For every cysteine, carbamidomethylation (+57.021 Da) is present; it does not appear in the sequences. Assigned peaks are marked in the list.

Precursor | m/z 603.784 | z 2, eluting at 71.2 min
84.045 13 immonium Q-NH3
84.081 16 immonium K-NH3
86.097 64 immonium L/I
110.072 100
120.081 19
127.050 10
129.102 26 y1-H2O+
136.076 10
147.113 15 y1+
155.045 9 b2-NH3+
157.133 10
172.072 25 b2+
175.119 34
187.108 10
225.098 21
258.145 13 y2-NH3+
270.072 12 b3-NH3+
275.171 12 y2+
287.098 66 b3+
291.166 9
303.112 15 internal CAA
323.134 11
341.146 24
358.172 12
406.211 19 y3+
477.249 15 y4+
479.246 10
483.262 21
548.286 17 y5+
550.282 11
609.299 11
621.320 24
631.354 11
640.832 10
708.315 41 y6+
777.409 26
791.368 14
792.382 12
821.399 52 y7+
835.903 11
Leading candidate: GNDVLCAAMQK
Conf.: confident, 99%
Could also be: -
PTMs: only the fixed ones
Monoisotopic mass: 1205.5533 Da
Explained intensity: 50%
From protein: C-Jun-amino-terminal kinase-interacting protein 1 (Mapk8ip1, Q9WVI9)
Species: Mus musculus
Observed mass: 1205.553 Da
Order not shown by the fragments: G1-N2

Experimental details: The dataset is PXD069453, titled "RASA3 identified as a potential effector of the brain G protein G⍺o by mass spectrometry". The sample was prepared from Mus musculus. Experimental condition: material: whole brain lysate immunoprecipitate; treatment: anti-Gαo IP, GDP; dose: 100 µM nucleotide; extract: gel plug in-gel tryptic digest. The enzyme used for digestion was trypsin. The instrument used was Q Exactive Plus.